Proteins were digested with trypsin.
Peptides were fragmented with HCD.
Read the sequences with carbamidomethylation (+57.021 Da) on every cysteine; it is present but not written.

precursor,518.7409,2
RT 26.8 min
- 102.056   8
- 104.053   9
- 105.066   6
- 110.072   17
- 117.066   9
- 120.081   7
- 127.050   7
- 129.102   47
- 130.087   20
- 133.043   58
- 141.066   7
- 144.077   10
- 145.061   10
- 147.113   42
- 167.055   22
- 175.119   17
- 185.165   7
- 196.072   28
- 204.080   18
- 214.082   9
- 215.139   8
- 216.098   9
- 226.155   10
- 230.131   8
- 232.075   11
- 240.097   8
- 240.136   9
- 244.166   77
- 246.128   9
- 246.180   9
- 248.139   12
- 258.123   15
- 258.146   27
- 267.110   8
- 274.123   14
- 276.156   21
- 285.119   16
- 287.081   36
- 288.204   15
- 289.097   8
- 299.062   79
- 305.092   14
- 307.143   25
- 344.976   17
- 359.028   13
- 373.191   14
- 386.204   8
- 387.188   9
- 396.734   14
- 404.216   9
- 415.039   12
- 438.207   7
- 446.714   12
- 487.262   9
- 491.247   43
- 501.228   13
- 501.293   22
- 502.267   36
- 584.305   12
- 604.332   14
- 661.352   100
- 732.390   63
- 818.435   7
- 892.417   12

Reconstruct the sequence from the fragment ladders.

The precursor ion (m/z 518.7409, charge 2+) has a neutral mass of 1035.467 Da.

Start at 19.018 (water plus a proton) and follow the y series from the C-terminus:
y1 147.113: +128.095 = K
y2 276.156: +129.043 = E
y3 404.216: +128.060 = Q
y4 491.247: +87.031 = S
y5 604.332: +113.085 = L/I
y6 661.352: +57.020 = G
y7 732.390: +71.038 = A
y8 892.417: +160.027 = C(+57.02)
Last y ion to whole peptide (MH+): 144.06 = a gap that may be G + S (this step gives no order)

From the N-terminus, the b series, with one proton (1.007) as its origin:
b2 145.061: +144.054 = a gap that may be G + S (this step gives no order)
b3 305.092: +160.031 = C(+57.02)

So far the sequence reads [144.054]CAGLSQEK, with masses in place of the unread parts. L is written for L/I.

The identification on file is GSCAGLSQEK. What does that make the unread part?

GS accounts for the 144.054 gap (calc. 144.053).
Calculated mass 1035.466 Da; observed 1035.467 Da.

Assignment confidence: 99%
Peak identities: y1 at 147.113, y2 at 276.156, y3 at 404.216, y4 at 491.247, y5 at 604.332, y6 at 661.352, y7 at 732.390, y8 at 892.417, y8²⁺ at 446.714, b2 at 145.061, b3 at 305.092, y1-H2O at 129.102, y1-NH3 at 130.087, y2-H2O at 258.146, y3-H2O at 386.204, y3-NH3 at 387.188, b2-H2O at 127.050, b3-H2O at 287.081, a2 at 117.066, int(CAG) at 289.097, E immonium at 102.056, C(cam) immonium at 133.043